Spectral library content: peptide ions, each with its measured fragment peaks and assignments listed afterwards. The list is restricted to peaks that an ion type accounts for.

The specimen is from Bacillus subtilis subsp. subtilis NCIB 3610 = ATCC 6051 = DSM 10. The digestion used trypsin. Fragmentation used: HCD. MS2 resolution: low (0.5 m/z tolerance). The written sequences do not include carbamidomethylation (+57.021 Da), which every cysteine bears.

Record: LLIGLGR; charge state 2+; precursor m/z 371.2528
Masse 215.12 Int. 5.8 <y2-NH3>
Masse 227.14 Int. 22.8 <b2>
Masse 232.18 Int. 2.4 <y2>
Masse 258.17 Int. 3.8 <y5++>
Masse 328.12 Int. 2.7 <y3-NH3>
Masse 345.17 Int. 4.9 <y3>
Masse 385.24 Int. 3.0 <y4-NH3>
Masse 402.26 Int. 48.5 <y4>
Masse 403.16 Int. 3.9 <y4 M+1>
Masse 498.18 Int. 3.6 <y5-NH3>
Masse 515.23 Int. 100.0 <y5>
Masse 516.17 Int. 13.6 <y5 M+1>
Masse 628.23 Int. 16.2 <y6>
Masse 629.21 Int. 3.5 <y6 M+1>
Posterior probability: 0.99

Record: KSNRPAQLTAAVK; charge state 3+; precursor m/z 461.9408
Masse 246.14 Int. 12.4 <y2>
Masse 317.25 Int. 7.0 <y3>
Masse 388.26 Int. 4.8 <y4>
Masse 456.38 Int. 59.2 <prec-H2O+++>
Masse 489.76 Int. 21.2 <b9-H2O++>
Masse 498.85 Int. 10.3 <b9++>
Masse 525.72 Int. 21.2 <b10-H2O++ or b10-NH3++>
Masse 534.46 Int. 20.7 <b10++>
Masse 561.14 Int. 11.4 <b11-H2O++>
Masse 569.97 Int. 24.1 <b11++>
Masse 585.01 Int. 15.9 <y11++>
Masse 619.70 Int. 11.5 <b12++ or y12-H2O++>
Masse 628.53 Int. 100.0 <y12++>
Masse 654.29 Int. 3.9 <b6>
Masse 782.41 Int. 2.8 <b7>
Masse 898.49 Int. 2.6 <y9>
Posterior probability: 0.99

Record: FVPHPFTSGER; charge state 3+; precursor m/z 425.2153
Masse 219.07 Int. 65.3 <a2>
Masse 247.14 Int. 7.6 <b2>
Masse 290.15 Int. 9.6 <b5++>
Masse 361.12 Int. 4.4 <y3>
Masse 397.36 Int. 11.0 <y7++>
Masse 456.83 Int. 11.8 <y8-H2O++ or b8++>
Masse 465.76 Int. 9.5 <y8++>
Masse 549.17 Int. 5.8 <y5>
Masse 696.26 Int. 7.7 <y6>
Masse 697.27 Int. 2.4 <y6 M+1>
Masse 793.28 Int. 100.0 <y7>
Masse 794.30 Int. 34.4 <y7 M+1>
Posterior probability: 0.99

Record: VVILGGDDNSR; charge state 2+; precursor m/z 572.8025
Masse 244.08 Int. 4.2 <y2-H2O>
Masse 284.16 Int. 10.8 <a3>
Masse 312.20 Int. 32.1 <b3>
Masse 376.11 Int. 14.2 <y3>
Masse 377.22 Int. 3.5 <y3 M+1>
Masse 397.23 Int. 4.2 <a4>
Masse 425.32 Int. 3.0 <b4>
Masse 491.15 Int. 11.4 <y4>
Masse 492.07 Int. 3.0 <y4 M+1>
Masse 663.12 Int. 16.2 <y6>
Masse 664.18 Int. 3.6 <y6 M+1>
Masse 720.22 Int. 100.0 <y7>
Masse 721.16 Int. 20.1 <y7 M+1>
Masse 833.33 Int. 60.8 <y8>
Masse 834.42 Int. 15.6 <y8 M+1>
Masse 883.39 Int. 2.9 <b9>
Masse 946.41 Int. 39.8 <y9>
Masse 947.43 Int. 10.9 <y9 M+1>
Posterior probability: 0.99

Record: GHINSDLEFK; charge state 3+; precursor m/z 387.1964
Masse 294.23 Int. 100.0 <y2>
Masse 308.09 Int. 50.0 <b3>
Masse 422.28 Int. 34.1 <b4>
Masse 423.25 Int. 47.1 <y3>
Masse 424.24 Int. 11.8 <y3 M+1>
Masse 536.06 Int. 47.0 <y4>
Masse 537.25 Int. 22.7 <y4 M+1>
Masse 624.24 Int. 24.2 <b6>
Masse 625.34 Int. 11.9 <b6 M+1>
Posterior probability: 0.99